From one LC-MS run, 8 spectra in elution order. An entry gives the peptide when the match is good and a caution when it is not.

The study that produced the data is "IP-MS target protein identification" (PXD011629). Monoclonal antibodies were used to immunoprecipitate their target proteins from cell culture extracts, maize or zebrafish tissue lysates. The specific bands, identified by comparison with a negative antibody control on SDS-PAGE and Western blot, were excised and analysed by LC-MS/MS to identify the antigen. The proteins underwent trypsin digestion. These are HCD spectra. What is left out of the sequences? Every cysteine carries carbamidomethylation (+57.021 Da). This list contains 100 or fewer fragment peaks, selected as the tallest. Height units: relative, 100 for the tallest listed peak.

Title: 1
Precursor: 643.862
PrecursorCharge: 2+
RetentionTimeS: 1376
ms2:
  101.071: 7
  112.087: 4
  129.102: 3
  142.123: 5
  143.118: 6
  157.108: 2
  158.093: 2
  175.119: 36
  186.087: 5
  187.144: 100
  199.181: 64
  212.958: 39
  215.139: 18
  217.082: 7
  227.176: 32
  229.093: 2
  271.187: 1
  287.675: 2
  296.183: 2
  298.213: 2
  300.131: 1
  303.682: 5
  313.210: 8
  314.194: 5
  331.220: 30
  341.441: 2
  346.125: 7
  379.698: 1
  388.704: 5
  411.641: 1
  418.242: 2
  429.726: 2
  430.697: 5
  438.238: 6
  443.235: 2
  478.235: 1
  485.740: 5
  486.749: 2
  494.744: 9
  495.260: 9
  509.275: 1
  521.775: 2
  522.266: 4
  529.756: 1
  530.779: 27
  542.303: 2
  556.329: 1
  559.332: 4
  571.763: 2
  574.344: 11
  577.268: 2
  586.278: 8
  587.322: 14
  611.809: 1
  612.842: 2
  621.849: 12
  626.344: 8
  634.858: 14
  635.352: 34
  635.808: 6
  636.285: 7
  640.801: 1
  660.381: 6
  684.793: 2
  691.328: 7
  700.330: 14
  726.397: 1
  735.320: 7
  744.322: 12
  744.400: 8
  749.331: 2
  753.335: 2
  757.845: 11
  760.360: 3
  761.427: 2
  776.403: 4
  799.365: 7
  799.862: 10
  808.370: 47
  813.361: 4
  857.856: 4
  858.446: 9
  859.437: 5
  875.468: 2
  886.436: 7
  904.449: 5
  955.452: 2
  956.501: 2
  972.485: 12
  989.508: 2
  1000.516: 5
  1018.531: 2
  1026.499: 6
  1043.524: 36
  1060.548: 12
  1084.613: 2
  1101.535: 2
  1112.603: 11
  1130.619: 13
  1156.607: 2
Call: LIANNTTVERR (99%)
Fragment annotation: a2 = 199.181, y9-NH3 = 1043.524, y1 = 175.119, precursor-NH3^2 = 635.352, b2 = 227.176, y2 = 331.220, y9^2 = 530.779, y10^2 = 587.322, precursor-H2O^2 = 634.858, y9 = 1060.548, y8-NH3 = 972.485, b10 = 1112.603, y7-NH3 = 858.446, y8^2 = 495.260, y2-H2O = 313.210, y6-NH3 = 744.400, y7^2 = 438.238, y5 = 660.381, AN internal = 186.087, y2-NH3 = 314.194, immonium R-NH3 = 112.087, y9-NH3^2 = 522.266, y4 = 559.332, y3-NH3 = 443.235, y7-NH3^2 = 429.726, y6 = 761.427, y10-NH3 = 1156.607, a10 = 1084.613, b3 = 298.213, y7 = 875.468, y8 = 989.508, y4-NH3 = 542.303, y8-NH3^2 = 486.749, y1-NH3 = 158.093, y1-H2O = 157.108, NN internal = 229.093, b9 = 956.501, y9-H2O^2 = 521.775, ANN internal = 300.131, b5-NH3 = 509.275

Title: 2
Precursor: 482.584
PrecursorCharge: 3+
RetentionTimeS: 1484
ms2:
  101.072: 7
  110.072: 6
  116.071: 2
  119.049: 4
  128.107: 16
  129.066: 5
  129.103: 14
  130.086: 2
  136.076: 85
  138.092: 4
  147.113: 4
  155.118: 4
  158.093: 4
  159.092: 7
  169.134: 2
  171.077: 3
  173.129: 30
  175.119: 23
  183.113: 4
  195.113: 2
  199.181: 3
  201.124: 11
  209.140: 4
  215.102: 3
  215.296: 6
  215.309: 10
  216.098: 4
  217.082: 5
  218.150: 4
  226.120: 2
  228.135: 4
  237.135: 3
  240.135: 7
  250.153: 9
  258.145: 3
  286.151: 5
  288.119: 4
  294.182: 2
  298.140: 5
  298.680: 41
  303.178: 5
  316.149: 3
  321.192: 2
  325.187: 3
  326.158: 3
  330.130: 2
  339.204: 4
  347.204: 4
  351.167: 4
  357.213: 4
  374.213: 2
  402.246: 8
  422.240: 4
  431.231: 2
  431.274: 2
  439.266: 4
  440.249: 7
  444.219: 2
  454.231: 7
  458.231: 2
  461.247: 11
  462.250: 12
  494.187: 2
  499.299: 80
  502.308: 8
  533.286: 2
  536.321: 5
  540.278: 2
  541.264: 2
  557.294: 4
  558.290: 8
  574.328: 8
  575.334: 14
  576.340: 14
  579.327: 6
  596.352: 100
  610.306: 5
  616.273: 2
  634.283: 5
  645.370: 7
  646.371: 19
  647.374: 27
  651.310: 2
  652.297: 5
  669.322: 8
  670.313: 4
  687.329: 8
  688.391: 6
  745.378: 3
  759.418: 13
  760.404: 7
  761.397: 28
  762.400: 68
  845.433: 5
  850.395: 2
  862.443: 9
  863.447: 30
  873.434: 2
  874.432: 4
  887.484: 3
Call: EKVDSQYPPVQR (99%)
Fragment annotation: y5 = 596.352, immonium Y = 136.076, y4 = 499.299, y5^2 = 298.680, y1 = 175.119, y6 = 759.418, y4^2 = 250.153, b6 = 687.329, b6-H2O = 669.322, y3 = 402.246, b4-H2O = 454.231, immonium Q = 101.072, b2-H2O = 240.135, y5-NH3 = 579.327, y2 = 303.178, y2-NH3 = 286.151, b3 = 357.213, SQ internal = 216.098, b3-H2O = 339.204, y1-NH3 = 158.093, VQ internal = 228.135, PPVQ internal = 422.240, b2 = 258.145, VD internal = 215.102, PVQ internal = 325.187, b5-H2O = 541.264, PP internal = 195.113, b7 = 850.395, PPV internal = 294.182, DSQY internal = 494.187

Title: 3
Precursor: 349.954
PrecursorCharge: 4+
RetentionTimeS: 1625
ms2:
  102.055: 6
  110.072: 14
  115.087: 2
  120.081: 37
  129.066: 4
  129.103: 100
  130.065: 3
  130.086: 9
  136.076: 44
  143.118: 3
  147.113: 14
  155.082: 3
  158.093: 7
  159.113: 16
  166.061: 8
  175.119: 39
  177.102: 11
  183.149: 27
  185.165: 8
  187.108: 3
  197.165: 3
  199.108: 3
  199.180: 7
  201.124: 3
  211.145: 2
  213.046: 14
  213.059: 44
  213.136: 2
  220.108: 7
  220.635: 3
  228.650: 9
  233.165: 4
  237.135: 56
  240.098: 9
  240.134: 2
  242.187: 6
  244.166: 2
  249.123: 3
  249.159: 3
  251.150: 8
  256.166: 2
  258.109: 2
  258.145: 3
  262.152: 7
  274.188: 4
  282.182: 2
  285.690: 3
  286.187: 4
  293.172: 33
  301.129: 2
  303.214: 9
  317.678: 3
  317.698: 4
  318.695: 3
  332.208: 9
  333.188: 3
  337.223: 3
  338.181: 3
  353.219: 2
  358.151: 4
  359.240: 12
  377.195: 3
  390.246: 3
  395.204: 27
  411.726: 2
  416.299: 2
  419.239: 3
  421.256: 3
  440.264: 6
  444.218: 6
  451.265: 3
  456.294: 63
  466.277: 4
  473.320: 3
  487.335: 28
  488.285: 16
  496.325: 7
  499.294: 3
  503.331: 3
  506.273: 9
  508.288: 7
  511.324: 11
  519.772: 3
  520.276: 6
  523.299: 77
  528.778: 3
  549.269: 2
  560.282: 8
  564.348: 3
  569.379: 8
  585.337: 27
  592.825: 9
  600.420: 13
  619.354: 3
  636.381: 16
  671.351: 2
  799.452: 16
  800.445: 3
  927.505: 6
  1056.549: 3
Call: VLKEQYLGYRK (99%)
Fragment annotation: y1-H2O = 129.103, y4 = 523.299, immonium Y = 136.076, y6 = 799.452, y5 = 636.381, y1 = 147.113, y1-NH3 = 130.086, y4-NH3 = 506.273, y2 = 303.214, y9^2 = 592.825, a2 = 185.165, y4^2 = 262.152, immonium E = 102.055, y7 = 927.505, y3 = 466.277, y2-NH3 = 286.187, y5-NH3 = 619.354, y8-H2O^2 = 519.772, GYR internal = 377.195, y8^2 = 528.778, y8 = 1056.549, y5^2 = 318.695, KEQY internal = 549.269

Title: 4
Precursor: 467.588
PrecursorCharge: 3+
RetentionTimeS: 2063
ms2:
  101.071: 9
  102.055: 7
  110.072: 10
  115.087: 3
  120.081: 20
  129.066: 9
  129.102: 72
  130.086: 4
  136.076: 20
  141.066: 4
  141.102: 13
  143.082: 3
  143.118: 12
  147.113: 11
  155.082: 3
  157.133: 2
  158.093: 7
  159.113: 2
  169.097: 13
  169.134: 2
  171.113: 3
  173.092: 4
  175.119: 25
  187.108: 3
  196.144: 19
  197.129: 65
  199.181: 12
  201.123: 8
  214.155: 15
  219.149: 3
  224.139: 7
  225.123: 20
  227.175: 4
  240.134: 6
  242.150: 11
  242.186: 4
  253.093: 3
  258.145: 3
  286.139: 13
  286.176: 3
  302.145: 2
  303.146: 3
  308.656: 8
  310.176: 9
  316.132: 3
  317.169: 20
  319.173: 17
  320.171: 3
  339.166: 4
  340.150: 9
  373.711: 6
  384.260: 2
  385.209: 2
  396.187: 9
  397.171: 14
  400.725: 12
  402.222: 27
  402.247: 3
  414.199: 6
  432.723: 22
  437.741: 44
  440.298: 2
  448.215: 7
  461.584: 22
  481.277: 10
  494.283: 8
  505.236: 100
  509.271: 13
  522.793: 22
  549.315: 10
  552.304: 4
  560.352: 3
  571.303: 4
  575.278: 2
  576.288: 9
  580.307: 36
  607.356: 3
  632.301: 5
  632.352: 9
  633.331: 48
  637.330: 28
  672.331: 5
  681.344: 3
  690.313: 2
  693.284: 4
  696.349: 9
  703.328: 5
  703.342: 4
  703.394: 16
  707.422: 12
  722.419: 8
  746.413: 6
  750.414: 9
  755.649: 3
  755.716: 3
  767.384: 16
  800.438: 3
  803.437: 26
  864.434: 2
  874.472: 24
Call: QLDGLAGLKGEGSR (99%)
Fragment annotation: y5 = 505.236, y6 = 633.331, y9^2 = 437.741, y12^2 = 580.307, b7-H2O = 637.330, y8^2 = 402.222, y8 = 803.437, y1 = 175.119, y9 = 874.472, y11^2 = 522.793, precursor-H2O^3 = 461.584, b2-NH3 = 225.123, y6^2 = 317.169, y3 = 319.173, a2 = 214.155, b4-NH3 = 397.171, LDG internal = 286.139, b5-H2O = 509.271, GL-CO internal = 143.118, b2 = 242.150, b3-NH3 = 340.150, a1 = 101.071, b4-H2O = 396.187, AG internal = 129.066, b8-H2O = 750.414, y10^2 = 494.283, y6-NH3^2 = 308.656, b2-H2O = 224.139, y1-NH3 = 158.093, immonium E = 102.055, y4 = 448.215, y7^2 = 373.711, y7 = 746.413, b4 = 414.199, b3-H2O = 339.166, y12-H2O^2 = 571.303, LK internal = 242.186, GL internal = 171.113, y3-NH3 = 302.145

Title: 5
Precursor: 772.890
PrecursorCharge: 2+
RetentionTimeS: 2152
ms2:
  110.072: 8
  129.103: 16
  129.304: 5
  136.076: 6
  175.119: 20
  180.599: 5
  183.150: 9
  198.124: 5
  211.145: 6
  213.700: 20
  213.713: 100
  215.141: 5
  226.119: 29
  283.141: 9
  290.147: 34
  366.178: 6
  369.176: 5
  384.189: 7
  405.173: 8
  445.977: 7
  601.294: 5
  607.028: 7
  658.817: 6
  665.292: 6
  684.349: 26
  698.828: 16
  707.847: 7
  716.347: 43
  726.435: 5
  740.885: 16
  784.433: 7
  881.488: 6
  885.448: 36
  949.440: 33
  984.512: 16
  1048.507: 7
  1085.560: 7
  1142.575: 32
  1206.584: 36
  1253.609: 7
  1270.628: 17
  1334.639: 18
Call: IPQGTVGQVM[+15.9949]LDDR (99%)
Fragment annotation: y13^2 = 716.347, y11 = 1206.584, y8-CH4SO = 885.448, y2 = 290.147, y8 = 949.440, y11-CH4SO = 1142.575, y13-CH4SO^2 = 684.349, y1 = 175.119, y12 = 1334.639, y9-CH4SO = 984.512, a2 = 183.150, PQG internal = 283.141, y3 = 405.173, y9 = 1048.507, y10-CH4SO = 1085.560, PQGT internal = 384.189, b2 = 211.145, y5 = 665.292, y12-H2O^2 = 658.817, y5-CH4SO = 601.294

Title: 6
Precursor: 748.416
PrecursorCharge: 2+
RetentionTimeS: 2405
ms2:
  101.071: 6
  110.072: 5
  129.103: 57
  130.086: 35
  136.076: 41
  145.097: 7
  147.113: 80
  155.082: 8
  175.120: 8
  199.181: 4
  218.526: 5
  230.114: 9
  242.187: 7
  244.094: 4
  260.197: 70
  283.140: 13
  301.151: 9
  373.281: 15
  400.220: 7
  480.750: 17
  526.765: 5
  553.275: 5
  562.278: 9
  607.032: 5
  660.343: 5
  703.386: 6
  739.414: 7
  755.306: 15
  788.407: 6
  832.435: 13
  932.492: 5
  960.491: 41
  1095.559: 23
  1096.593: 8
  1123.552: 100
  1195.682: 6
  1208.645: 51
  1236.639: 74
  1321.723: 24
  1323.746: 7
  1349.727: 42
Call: ATQVFREQYILK (99%)
Fragment annotation: b9 = 1123.552, y1 = 147.113, b10 = 1236.639, y2 = 260.197, y1-H2O = 129.103, a10 = 1208.645, b11 = 1349.727, immonium Y = 136.076, b8 = 960.491, y1-NH3 = 130.086, a11 = 1321.723, a9 = 1095.559, b8^2 = 480.750, y3 = 373.281, b7 = 832.435, b3-H2O = 283.140, b9^2 = 562.278, b3 = 301.151, TQ internal = 230.114, b2-H2O = 155.082, y10 = 1323.746, b4 = 400.220, y2-H2O = 242.187, precursor-H2O^2 = 739.414, a2 = 145.097, immonium Q = 101.071, y9 = 1195.682, b6 = 703.386, a8 = 932.492, b9-H2O^2 = 553.275

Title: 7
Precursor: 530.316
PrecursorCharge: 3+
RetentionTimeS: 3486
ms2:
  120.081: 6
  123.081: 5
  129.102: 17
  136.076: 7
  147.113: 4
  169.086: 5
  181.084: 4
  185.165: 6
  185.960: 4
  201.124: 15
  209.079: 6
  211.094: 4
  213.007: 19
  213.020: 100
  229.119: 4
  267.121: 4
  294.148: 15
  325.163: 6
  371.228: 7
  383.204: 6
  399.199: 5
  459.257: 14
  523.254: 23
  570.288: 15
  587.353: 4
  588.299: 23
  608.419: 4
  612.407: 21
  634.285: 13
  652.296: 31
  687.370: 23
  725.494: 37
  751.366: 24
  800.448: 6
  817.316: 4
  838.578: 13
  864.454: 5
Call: IKSLVALLVETQM[+15.9949]K (99%)
Fragment annotation: b7 = 725.494, y5 = 652.296, y6 = 751.366, y5-CH4SO = 588.299, y4 = 523.254, y6-CH4SO = 687.370, b6 = 612.407, y1-H2O = 129.102, y2 = 294.148, y4-CH4SO = 459.257, y5-H2O = 634.285, b8 = 838.578, SLVA internal = 371.228, y7-CH4SO = 800.448, y7 = 864.454, y1 = 147.113

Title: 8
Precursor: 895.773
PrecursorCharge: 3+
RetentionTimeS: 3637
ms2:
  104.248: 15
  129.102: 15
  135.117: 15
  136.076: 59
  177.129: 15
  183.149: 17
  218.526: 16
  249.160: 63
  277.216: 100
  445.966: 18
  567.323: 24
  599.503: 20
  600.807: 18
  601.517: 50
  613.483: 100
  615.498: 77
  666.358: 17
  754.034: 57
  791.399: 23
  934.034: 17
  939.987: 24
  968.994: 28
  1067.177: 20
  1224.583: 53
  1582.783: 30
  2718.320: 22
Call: YISQEEGPLSPFLGQLDEDYRTK (60%)
Fragment annotation: a2 = 249.160, immonium Y = 136.076, y10 = 1224.583, y16^2 = 939.987, y4 = 567.323, y13^2 = 791.399, y1-H2O = 129.102